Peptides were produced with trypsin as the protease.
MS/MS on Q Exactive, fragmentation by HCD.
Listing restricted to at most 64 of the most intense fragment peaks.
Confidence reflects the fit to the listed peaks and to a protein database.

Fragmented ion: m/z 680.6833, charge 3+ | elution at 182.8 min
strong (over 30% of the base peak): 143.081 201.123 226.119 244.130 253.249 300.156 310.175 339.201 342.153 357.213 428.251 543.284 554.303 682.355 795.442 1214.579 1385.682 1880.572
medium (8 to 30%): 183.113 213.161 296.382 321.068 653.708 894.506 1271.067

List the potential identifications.
(+43.01)-VTLADIAVC(+57.02)C(+57.02)VLQMLYK
Probability correct: 0.90

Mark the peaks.
y2 310.175, y4 554.303, y5 682.355, y6 795.442, y7 894.506, y9 1214.579, b1 143.081, b2 244.130, b3 357.213, b4 428.251, b5 543.284, b2-H2O 226.119, b3-H2O 339.201, VL internal 213.161, LAD internal 300.156, C(+57.02)C(+57.02) internal 321.068

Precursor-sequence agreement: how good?
Since the calculated m/z is 680.6824, the error works out to +1.3 ppm.

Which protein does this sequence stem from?
Elongation factor 1-gamma (NEMVEDRAFT_v1g178546, A7RIW1), residues 153 to 169.